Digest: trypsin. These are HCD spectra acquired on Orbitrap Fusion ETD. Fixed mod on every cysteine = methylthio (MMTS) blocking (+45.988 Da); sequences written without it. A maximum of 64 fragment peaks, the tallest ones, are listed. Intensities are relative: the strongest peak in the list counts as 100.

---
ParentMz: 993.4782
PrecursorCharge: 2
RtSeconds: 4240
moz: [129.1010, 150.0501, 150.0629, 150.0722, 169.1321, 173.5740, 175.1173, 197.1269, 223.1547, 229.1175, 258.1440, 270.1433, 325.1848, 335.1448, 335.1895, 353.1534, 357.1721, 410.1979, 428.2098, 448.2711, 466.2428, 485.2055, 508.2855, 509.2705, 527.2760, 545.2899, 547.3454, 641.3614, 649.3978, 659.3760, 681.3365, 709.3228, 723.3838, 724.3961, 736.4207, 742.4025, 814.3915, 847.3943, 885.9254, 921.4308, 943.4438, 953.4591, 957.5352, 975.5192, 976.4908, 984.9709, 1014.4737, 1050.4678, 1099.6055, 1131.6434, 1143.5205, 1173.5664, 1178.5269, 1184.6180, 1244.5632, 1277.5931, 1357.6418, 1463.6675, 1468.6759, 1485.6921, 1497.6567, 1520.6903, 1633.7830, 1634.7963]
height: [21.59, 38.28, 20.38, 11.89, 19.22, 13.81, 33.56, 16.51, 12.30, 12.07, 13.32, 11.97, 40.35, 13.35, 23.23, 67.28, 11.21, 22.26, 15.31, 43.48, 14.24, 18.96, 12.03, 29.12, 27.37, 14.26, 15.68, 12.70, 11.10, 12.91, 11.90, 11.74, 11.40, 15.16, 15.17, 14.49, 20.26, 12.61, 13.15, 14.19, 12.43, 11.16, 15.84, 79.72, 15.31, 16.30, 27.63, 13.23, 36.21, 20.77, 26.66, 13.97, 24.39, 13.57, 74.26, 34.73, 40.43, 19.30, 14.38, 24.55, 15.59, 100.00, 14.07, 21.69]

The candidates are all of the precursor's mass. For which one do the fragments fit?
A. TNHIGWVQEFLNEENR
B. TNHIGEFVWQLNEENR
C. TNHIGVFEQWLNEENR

Option A. Matched b and y fragment ions: 11 for A, 7 for B and 7 for C.

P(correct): 99%
Matched peaks:
mz,ion
1520.6903,y_12
353.1534,b_3
1277.5931,y_10
175.1173,y_1
1178.5269,y_9
1634.7963,y_13 13C
1463.6675,y_11
466.2428,b_4
921.4308,y_7
1633.7830,y_13
335.1448,b_3-H2O
1050.4678,y_8
885.9254,y_14++
681.3365,a_6
709.3228,b_6
357.1721,int VQE
Likely co-fragmented peptide: SSEPVQLTEAETEYFVR [z=2] - y_7 943.4438, y_8 1014.4737, y_9 1143.5205, y_10 1244.5632, y_11 1357.6418